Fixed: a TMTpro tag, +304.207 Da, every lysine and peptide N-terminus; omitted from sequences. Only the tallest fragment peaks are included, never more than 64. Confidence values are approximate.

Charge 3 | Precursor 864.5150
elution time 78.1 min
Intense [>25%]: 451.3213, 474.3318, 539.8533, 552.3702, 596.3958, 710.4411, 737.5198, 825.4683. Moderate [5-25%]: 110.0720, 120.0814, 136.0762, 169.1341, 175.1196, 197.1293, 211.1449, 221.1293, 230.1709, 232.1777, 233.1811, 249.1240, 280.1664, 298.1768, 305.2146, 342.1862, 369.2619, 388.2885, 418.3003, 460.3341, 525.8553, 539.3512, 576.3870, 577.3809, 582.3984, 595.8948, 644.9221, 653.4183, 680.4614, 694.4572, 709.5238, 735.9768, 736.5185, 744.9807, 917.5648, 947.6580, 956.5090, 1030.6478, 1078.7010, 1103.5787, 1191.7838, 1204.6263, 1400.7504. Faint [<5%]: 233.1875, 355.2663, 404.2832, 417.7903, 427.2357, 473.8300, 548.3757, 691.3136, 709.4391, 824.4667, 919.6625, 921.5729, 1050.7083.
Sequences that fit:
1) KPIMLPVTFMDGTTK [secure, 99%]
Molecular formula: C100[13C]21H202N20[15N]6O30S2
Theoretical neutral mass: 2590.5048 Da
Precursor mass error: +7.1 ppm
Bonds covered: 14 of 14
From protein: Unconventional myosin-VIIa (Myo7a, P97479)
Location: 1256-1270
Protein's organism: Mus musculus
Peaks accounted for: F immonium 120.0814 | int. PV-CO 169.1341 | int. PV 197.1293 | int. PI 211.1449 | int. TF-CO 221.1293 | int. TF 249.1240 | int. PVT-H2O 280.1664 | int. PVT 298.1768 | tag ion 305.2146 | int. PIM 342.1862 | b1++ 369.2619 | b2++ 417.7903 | y1 451.3213 | b3++ 474.3318 | b4++ 539.8533 | y2 552.3702 | b5++ 596.3958 | b6++ 644.9221 | y3 653.4183 | int. PVTFMD 691.3136 | b7++ 694.4572 | a1 709.5238 | y4 710.4411 | b8-H2O++ 735.9768 | b1 737.5198 | b8++ 744.9807 | y5 825.4683 | a3 919.6625 | b3 947.6580 | y6 956.5090 | a4 1050.7083 | b4 1078.7010 | y7 1103.5787 | b5 1191.7838 | y8 1204.6263 | y10 1400.7504

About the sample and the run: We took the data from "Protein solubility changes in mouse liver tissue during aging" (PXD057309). The specimen is from Mus musculus. Liver fractions run on short gels, in-gel trypsin digestion, TMT 18-plex labelling, pooled, basic pH reverse-phase offline fractionation, nano C18 acidic LC-MS/MS (90 min) in data-dependent HCD mode. The sample: run type: fraction series; material: liver; fraction: 22. Proteins were digested with trypsin. Acquisition details: instrument Orbitrap Exploris 480, fragmentation HCD.